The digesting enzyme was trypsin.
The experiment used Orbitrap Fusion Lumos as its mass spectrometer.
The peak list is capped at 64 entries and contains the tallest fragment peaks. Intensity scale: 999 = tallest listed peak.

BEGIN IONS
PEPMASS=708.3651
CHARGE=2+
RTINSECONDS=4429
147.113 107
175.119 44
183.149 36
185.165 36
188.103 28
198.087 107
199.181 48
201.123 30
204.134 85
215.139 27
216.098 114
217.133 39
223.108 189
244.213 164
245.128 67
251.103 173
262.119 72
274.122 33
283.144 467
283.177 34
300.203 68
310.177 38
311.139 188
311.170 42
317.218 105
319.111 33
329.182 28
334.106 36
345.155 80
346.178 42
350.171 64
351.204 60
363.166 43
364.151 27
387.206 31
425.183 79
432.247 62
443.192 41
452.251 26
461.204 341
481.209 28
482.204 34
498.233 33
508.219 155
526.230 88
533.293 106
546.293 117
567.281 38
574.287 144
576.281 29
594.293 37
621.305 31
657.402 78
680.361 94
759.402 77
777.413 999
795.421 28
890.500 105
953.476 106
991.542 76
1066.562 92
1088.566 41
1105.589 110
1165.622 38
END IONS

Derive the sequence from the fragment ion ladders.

The neutral mass is 1414.716 Da for the 2+ precursor at m/z 708.3651.

y series from the C-terminal end, starting value H2O + H+ (19.018):
y1 147.113: +128.095 = K
y2 204.134: +57.021 = G
y3 317.218: +113.084 = L/I
y4 432.247: +115.029 = D
y5 533.293: +101.046 = T
y6 680.361: +147.068 = F
y7 777.413: +97.052 = P
y8 890.500: +113.087 = L/I
y9 991.542: +101.042 = T
y10 1105.589: +114.047 = N
What remains between the final y ion and the whole peptide (MH+)? 310.13 = perhaps F + Y (order unknown)

Take a proton (1.007) as the start and read the b series from the N-terminus:
b2 311.139: +310.132 = perhaps F + Y (order unknown)
b3 425.183: +114.044 = N
b4 526.230: +101.047 = T

Partial sequence: (310.132 Da)NTLPFTDLGK. L = Leu or Ile.

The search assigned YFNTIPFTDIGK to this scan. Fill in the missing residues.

YF accounts for the 310.132 gap (calc. 310.132).
Whole peptide: calculated 1414.713 Da, measured 1414.716.

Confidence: very high, 99%
Identified fragments:
- y1, 147.113
- internal NT-CO, 188.103
- internal NT-H2O, 198.087
- y2, 204.134
- internal TI, 215.139
- internal NT, 216.098
- internal PF-CO, 217.133
- internal PF, 245.128
- internal FN, 262.119
- a2, 283.144
- b2, 311.139
- internal NTI-H2O, 311.170
- y3, 317.218
- internal NTI, 329.182
- internal FNT-H2O, 345.155
- internal PFT, 346.178
- internal FNT, 363.166
- internal FTD, 364.151
- b3, 425.183
- y4, 432.247
- internal PFTD, 461.204
- a4, 498.233
- b4-H2O, 508.219
- b4, 526.230
- y5, 533.293
- internal PFTDI, 574.287
- b5-H2O, 621.305
- y6, 680.361
- y7-H2O, 759.402
- y7, 777.413
- y8, 890.500
- y9, 991.542
- y10-NH3, 1088.566
- y10, 1105.589